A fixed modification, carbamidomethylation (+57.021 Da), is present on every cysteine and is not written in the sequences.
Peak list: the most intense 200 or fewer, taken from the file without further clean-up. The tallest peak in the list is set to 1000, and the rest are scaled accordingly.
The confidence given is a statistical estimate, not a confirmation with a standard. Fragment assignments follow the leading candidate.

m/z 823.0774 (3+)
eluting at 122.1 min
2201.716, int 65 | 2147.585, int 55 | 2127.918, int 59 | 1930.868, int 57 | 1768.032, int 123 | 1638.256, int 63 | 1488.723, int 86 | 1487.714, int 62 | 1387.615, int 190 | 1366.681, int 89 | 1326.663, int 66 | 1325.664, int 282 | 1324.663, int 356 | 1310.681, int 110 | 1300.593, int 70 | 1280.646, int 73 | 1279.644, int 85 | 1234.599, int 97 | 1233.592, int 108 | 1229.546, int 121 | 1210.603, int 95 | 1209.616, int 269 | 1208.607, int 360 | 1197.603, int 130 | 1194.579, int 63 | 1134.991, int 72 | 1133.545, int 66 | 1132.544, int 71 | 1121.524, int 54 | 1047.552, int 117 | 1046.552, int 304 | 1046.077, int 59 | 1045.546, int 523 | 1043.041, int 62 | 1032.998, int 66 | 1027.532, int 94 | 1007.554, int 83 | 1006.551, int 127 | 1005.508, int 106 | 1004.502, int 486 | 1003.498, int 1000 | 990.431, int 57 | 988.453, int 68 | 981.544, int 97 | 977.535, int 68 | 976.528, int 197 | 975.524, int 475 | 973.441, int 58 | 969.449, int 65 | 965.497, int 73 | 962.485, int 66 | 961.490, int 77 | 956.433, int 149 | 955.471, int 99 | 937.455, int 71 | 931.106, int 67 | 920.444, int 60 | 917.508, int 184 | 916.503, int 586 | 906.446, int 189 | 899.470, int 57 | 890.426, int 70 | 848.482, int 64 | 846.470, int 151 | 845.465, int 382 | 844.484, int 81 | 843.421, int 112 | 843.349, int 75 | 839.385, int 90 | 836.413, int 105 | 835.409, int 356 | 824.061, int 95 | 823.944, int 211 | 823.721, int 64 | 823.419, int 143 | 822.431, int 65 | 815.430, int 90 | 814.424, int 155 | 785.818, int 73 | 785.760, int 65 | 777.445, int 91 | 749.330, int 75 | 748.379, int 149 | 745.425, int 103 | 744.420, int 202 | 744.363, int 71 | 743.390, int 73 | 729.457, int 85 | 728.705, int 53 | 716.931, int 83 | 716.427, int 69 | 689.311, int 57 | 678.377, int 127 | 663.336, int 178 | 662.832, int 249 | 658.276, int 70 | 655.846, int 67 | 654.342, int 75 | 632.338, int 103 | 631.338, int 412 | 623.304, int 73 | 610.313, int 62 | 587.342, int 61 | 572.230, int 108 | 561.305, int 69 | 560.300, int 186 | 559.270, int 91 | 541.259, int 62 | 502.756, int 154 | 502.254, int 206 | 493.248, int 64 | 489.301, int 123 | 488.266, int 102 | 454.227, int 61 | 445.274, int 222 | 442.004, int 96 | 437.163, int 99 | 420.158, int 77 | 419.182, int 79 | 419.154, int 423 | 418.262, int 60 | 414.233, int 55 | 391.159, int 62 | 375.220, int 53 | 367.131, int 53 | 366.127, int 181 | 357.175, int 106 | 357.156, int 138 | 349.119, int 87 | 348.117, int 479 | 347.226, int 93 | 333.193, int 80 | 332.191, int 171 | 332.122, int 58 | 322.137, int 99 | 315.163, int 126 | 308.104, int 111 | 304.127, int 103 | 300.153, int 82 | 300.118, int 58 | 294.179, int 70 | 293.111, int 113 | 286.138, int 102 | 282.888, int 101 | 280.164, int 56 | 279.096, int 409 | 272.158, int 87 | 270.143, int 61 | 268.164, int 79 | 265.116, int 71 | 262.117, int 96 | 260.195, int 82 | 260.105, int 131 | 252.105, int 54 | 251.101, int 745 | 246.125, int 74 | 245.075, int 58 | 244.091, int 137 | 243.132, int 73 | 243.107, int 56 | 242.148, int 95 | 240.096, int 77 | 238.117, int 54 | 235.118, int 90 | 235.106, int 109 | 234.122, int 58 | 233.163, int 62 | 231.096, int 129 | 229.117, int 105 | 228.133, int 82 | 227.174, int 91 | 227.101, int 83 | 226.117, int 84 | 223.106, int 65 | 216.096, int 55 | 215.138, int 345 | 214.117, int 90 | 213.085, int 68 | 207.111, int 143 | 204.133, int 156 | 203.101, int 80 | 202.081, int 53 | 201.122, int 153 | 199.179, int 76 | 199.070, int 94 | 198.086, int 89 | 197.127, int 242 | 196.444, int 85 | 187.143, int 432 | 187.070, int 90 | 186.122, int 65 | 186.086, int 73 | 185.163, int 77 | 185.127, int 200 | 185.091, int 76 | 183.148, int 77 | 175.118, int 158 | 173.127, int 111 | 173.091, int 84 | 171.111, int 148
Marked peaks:
- 260.195: y2
- 347.226: y3
- 418.262: y4
- 489.301: y5
- 748.379: y8
- 835.409: y9
- 906.446: y10
- 1003.498: y11
- 502.254: y11²⁺
- 1132.544: y12
- 1233.592: y13
- 185.127: b2
- 272.158: b3
- 559.270: b6
- 743.390: b8
- 814.424: b9
- 961.490: b10
- 1121.524: b11
- 201.122: y4-NH3²⁺
- 493.248: y11-H2O²⁺
- 541.259: b6-H2O
- 654.342: b7-H2O
- 502.756: y11²⁺+i
- 815.430: b9+i
- 836.413: y9+i
- 962.485: b10+i
- 1004.502: y11+i
- 1005.508: y11+2i
- 1133.545: y12+i
- 1234.599: y13+i
Shortlist: {"LASGETLAAFCLTEPASGSDAASIK": "fairly high"}
Molecular formula: C105H171N27O39S; Calculated monoisotopic mass: 2466.1948 Da; Precursor error: +6.3 ppm; Backbone bonds with an ion: 17 of 24; Residues whose order the peaks leave open: L1-A2, G4-T6, L7-A8, G18-D20, I24-K25

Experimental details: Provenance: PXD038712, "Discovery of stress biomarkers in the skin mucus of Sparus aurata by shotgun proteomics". Sampled organism(s): Sparus aurata. The sample: material: skin mucus; treatment: hypoxia. Peptides were generated by digestion with trypsin. Analysis was carried out on Q Exactive.